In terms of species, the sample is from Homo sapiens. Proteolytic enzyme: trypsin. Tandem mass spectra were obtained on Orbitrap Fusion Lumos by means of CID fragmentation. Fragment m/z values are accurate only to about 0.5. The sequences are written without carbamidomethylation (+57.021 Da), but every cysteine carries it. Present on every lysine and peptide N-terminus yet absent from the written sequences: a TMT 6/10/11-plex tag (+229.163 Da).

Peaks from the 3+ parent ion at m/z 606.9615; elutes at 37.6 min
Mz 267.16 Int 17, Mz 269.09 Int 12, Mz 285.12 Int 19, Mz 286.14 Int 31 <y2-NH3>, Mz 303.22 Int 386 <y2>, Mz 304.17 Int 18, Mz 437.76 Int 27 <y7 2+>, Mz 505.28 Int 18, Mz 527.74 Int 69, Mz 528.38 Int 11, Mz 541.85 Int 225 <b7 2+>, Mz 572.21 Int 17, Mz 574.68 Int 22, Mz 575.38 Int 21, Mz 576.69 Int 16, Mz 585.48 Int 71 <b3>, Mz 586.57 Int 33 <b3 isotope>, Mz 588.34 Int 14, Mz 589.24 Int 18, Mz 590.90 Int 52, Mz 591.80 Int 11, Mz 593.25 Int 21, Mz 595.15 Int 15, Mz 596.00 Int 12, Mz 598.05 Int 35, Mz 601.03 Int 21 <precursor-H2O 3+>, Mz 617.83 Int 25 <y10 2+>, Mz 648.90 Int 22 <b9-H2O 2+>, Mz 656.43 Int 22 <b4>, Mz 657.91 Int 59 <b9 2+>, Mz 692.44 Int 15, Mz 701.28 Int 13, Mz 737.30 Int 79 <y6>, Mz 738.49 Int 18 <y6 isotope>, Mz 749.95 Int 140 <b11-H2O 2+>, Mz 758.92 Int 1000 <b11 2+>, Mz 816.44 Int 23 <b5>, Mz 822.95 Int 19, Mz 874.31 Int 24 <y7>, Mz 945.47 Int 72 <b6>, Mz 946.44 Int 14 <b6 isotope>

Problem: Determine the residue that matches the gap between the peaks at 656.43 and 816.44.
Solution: Gap 160.01: cysteine (C) with carbamidomethylation, residue mass 160.03.

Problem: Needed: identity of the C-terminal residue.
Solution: Arginine, R.

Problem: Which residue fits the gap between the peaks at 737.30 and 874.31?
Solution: Taking the difference yields 137.01, in agreement with histidine (H), residue mass 137.06.

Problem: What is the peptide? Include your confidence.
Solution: ILEACEHMTSDQR [very high, 99%]